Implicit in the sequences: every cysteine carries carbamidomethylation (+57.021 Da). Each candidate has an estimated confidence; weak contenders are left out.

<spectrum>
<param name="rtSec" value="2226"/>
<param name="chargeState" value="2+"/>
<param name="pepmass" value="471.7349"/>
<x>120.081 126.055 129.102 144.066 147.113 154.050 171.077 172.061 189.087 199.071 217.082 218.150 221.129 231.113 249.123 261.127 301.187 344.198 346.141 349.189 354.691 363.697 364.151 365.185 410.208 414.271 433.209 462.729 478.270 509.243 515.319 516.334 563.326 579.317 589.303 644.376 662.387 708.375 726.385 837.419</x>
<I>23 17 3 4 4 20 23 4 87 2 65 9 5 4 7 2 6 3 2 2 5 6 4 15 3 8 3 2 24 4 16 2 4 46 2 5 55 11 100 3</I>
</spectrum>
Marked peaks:
y1 +K: 147.113
y2 +A: 218.150
y3 +M[+15.9949]: 365.185
y4 +L: 478.270
y5 +T: 579.317
y6 +F: 726.385
y6^2: 363.697
b2 +SE: 217.082
b3 +F: 364.151
y1-H2O: 129.102
y3-CH4SO: 301.187
y4-CH4SO: 414.271
y5-CH4SO: 515.319
y6-CH4SO: 662.387
y6-H2O: 708.375
y6-H2O^2: 354.691
y7-H2O: 837.419
b2-H2O: 199.071
b3-H2O: 346.141
a2: 189.087
parent-H2O^2: 462.729
internal FT-CO: 221.129
internal FT-H2O: 231.113
internal FT: 249.123
internal LM[+15.9949]: 261.127
internal TLM[+15.9949]A: 433.209
internal FTLM[+15.9949]: 509.243
F immonium: 120.081
Peptide: SEFTLM[+15.9949]AK
Probability correct: 99%
Modifications: oxidation on M6 | Molecular formula: C41H67N9O14S | Matched intensity: 85% | Cleavages seen: 6 of 7 | Taxon: Homo sapiens | Order taken from the database: S1-E2

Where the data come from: Sample species: Homo sapiens. Protein cleavage by trypsin. Peptides were fragmented with HCD.